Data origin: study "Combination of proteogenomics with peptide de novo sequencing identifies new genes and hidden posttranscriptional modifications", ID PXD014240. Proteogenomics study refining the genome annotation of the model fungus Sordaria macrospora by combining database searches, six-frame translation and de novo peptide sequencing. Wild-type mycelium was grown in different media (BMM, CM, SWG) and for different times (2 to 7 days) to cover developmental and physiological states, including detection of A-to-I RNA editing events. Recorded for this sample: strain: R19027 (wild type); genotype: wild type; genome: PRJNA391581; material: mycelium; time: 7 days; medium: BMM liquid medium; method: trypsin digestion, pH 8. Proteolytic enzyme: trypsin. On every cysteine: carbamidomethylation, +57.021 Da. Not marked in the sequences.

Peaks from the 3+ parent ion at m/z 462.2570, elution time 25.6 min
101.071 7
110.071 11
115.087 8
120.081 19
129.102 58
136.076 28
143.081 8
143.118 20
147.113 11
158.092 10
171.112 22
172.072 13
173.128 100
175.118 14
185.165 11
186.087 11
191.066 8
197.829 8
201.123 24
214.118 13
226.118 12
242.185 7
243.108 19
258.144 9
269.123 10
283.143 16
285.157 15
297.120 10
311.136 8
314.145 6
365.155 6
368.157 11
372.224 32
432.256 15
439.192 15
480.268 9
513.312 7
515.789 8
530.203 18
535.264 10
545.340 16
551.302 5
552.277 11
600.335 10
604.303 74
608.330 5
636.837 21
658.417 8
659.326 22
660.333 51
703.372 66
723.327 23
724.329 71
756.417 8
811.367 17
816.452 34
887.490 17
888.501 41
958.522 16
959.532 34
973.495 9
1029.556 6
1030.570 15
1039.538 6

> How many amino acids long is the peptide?
14 residues.

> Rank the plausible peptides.
LGNAAAALVGDREK
Match confidence: almost certain
Next best: none

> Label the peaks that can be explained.
  147.113 y1
  432.256 y3
  604.303 y5
  703.372 y6
  816.452 y7
  887.490 y8
  958.522 y9
  1029.556 y10
  171.112 b2
  285.157 b3
  129.102 y1-H2O
  258.144 y2-H2O
  552.277 b7-NH3
  143.118 a2
  214.118 internal AAA
  243.108 internal GNA
  314.145 internal GNAA

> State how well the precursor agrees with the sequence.
Calculated m/z: 462.2563; error: +1.5 ppm.

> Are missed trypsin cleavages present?
Missed after R12; count 1.

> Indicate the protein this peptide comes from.
CsbD-like domain-containing protein (SMACR_07519, A0A8S8ZYG0), residues 135 to 148.

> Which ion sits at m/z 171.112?
At m/z 171.112 the ion is b2, which denotes the first 2 residues (LG), charge 1+.